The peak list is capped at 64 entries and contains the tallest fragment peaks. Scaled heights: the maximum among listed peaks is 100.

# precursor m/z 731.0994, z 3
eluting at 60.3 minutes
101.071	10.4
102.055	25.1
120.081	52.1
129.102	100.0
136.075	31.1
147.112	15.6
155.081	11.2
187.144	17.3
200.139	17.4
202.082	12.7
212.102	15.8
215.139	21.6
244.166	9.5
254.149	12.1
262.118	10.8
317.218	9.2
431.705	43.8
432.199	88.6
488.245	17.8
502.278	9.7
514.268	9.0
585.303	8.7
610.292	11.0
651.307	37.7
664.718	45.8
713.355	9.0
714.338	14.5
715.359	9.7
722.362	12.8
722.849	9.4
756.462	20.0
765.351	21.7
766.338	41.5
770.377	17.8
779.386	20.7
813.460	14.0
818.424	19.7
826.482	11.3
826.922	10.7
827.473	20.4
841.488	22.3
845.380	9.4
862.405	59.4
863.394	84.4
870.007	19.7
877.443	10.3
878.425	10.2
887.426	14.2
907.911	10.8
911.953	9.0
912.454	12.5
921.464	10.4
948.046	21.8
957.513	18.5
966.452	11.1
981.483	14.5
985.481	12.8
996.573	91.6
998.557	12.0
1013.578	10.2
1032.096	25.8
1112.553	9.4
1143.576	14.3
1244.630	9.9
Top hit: KAPGVIFRQPVNQPLQTGLK - 90%
Modified residues: none | Chemical formula: C100H167N29O26 | Calculated mass: 2190.2637 Da | Matched intensity: 33% | Backbone bonds with an ion: 9 of 19 | Protein match: ATP synthase subunit alpha (atpA, A0A6N2U709) | Location: 135-154 | Taxon: Bacteroides intestinalis
What each peak is: 101.071 = imm Q, 120.081 = imm F, 129.102 = y1-H2O, 147.112 = y1, 200.139 = b2, 254.149 = PGV internal, 317.218 = y3, 664.718 = y18³⁺, 756.462 = y7, 813.460 = y14²⁺, 870.007 = y15²⁺, 948.046 = y17²⁺, 996.573 = y18²⁺, 998.557 = y9, 1032.096 = y19²⁺
Another precursor seems to contribute: ITNAGVLESHPHDVSITSEAPNYSRPE (4+, m/z 730.85): 215.139 = b2, 488.245 = y4, 651.307 = y5, 765.351 = y6, 862.405 = y7

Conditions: Proteins were digested with trypsin. Setup: Orbitrap Exploris 480, HCD.